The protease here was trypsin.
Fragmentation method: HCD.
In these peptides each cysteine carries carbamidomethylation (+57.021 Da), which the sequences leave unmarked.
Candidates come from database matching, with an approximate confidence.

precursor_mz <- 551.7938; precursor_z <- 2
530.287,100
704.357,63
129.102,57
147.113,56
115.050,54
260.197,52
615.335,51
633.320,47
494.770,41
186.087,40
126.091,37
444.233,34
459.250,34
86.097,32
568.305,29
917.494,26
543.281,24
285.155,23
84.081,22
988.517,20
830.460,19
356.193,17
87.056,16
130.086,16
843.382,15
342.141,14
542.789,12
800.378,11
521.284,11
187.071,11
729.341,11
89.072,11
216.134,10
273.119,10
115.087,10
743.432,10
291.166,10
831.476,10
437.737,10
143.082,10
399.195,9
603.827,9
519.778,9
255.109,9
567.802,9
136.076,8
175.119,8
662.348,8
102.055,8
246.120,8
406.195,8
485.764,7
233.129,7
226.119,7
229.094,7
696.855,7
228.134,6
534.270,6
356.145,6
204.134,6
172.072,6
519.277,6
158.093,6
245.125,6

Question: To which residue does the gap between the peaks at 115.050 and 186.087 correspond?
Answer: The step is 71.037; alanine (A) has residue mass 71.037 and matches it.

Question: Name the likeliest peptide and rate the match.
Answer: (carb)-AASSKPEEIK (0.90)

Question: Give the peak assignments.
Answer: y1 at 147.113 | y2 at 260.197 | y5 at 615.335 | y6 at 743.432 | y7 at 830.460 | y8 at 917.494 | y8++ at 459.250 | y9++ at 494.770 | b1 at 115.050 | b2 at 186.087 | b3 at 273.119 | b8 at 843.382 | y1-H2O at 129.102 | y1-NH3 at 130.086 | y9-H2O++ at 485.764 | b3-H2O at 255.109 | b4-H2O at 342.141 | a1 at 87.056 | a2 at 158.093 | a3 at 245.125 | prec-H2O++ at 542.789 | prec-NH3++ at 543.281 | internal-SK at 216.134 | internal-PEE at 356.145 | immonium K-NH3 at 84.081 | immonium L/I at 86.097 | immonium E at 102.055

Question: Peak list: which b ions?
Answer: b1, b2, b3 and b8.

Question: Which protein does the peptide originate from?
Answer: Cyclin-T1 (CCNT1, O60563), residues 472 to 481.